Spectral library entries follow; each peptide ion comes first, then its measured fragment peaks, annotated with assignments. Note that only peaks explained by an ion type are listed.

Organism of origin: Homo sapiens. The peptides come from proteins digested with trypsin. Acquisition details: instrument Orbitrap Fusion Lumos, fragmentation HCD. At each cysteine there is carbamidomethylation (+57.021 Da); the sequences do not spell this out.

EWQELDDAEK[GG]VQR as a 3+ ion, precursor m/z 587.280
(159.092,40) [W immonium] (175.119,97) [y1] (298.119,78) [b2-H2O] (303.177,97) [y2] (402.246,100) [y3]
(422.734,55) [y6^2] (426.178,41) [b3-H2O] (537.762,52) [y8^2] (555.219,52) [b4-H2O] (594.305,85) [y9^2]
(644.383,85) [y4] (713.850,54) [y11-H2O^2] (714.351,81) [y11-H2O^2 13C] (773.426,62) [y5] (1074.517,48) [y8]
Confidence in the match: 99%

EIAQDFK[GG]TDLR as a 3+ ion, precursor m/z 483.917
(175.119,13) [y1] (200.103,41) [AQ internal] (215.139,46) [a2] (225.123,16) [b2-H2O] (243.134,9) [b2]
(244.093,11) [QD internal] (288.203,100) [y2] (296.160,15) [b3-H2O] (313.187,11) [IAQ internal] (315.130,14) [AQD internal]
(373.711,23) [y5^2] (403.230,24) [y3] (424.219,6) [b4-H2O] (447.245,17) [y6^2] (459.219,5) [K[GG]TD internal]
(462.199,7) [AQDF internal] (495.754,7) [y7-H2O^2] (504.278,85) [y4] (504.759,13) [y7^2] (539.246,26) [b5-H2O]
(559.783,26) [y8-H2O^2] (560.274,29) [y8-NH3^2] (568.788,15) [y8^2] (604.306,39) [y9^2] (746.416,15) [y5]
(893.486,8) [y6] (1008.513,28) [y7]
Confidence in the match: 99%